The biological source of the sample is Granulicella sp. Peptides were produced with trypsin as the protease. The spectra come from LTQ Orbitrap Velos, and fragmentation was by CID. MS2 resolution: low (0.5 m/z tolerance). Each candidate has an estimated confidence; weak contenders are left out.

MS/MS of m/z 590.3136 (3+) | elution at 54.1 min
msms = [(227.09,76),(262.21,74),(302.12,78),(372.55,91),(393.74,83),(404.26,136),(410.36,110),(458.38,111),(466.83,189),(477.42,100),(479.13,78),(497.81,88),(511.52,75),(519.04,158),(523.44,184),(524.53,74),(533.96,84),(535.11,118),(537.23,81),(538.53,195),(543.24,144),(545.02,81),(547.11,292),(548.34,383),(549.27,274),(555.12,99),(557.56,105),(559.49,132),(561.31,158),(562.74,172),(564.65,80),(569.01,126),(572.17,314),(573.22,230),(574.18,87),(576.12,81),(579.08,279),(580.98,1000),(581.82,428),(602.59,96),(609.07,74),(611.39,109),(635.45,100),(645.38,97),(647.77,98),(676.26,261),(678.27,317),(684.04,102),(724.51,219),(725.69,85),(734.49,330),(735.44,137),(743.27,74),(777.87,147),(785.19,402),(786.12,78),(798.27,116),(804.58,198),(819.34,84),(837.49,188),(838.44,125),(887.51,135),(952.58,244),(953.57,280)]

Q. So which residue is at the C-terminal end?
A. Arginine, written R.

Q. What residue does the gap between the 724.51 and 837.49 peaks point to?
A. The peaks are 112.98 apart, matching leucine or isoleucine (L/I) with residue mass 113.08.

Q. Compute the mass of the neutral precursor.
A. The m/z less the proton mass (1.00728), all multiplied by 3, is 1767.919 Da.

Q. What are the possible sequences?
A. AETPPDLIQQQPYIR
Confidence in the match: firm, 99%
Alternatives: none found

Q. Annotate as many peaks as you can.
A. 785.19 y13++, 548.34 y4, 734.49 y12++, 676.26 y5, 724.51 b7, 804.58 y6, 466.83 y7++, 837.49 b8, 523.44 y8++, 838.44 b8 M+1, 798.27 b14++, 611.39 b6 or b11++, 725.69 b7 M+1, 302.12 b3

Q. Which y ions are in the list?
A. y4, y5, y6, y7, y8, y12 and y13.